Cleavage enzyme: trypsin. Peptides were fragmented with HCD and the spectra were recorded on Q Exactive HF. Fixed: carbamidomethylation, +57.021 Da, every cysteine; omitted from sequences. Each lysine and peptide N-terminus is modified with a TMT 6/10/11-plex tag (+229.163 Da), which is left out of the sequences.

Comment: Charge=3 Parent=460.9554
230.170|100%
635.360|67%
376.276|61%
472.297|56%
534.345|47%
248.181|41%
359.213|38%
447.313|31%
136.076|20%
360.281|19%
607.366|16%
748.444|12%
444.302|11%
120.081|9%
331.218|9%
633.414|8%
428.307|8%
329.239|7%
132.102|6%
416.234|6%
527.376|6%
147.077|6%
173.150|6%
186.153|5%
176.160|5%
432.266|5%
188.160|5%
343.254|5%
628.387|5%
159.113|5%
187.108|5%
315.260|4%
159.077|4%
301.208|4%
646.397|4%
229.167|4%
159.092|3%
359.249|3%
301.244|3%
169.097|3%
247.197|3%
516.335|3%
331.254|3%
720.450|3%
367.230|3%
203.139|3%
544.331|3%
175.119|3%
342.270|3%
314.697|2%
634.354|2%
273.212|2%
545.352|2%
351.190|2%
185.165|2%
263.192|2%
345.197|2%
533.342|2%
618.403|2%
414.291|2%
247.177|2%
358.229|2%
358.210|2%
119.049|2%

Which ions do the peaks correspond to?
230.170 = intact tag, 635.360 = b3, 376.276 = y1, 472.297 = b2, 534.345 = y3, 359.213 = b1, 447.313 = y2, 136.076 = immonium Y, 607.366 = a3, 748.444 = b4, 444.302 = a2, 331.218 = a1, 633.414 = y4, 159.113 = internal-VS-CO, 187.108 = internal-VS, 159.077 = internal-SA, 359.249 = y1-NH3, 169.097 = internal-VS-H2O, 516.335 = y3-H2O, 720.450 = a4

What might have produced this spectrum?
ELYIVSAK
Certainty: 0.99
Other contenders: nothing close

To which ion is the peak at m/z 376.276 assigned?
The peak at m/z 376.276 comes from y1, that is, the last residue (K), charge 1+.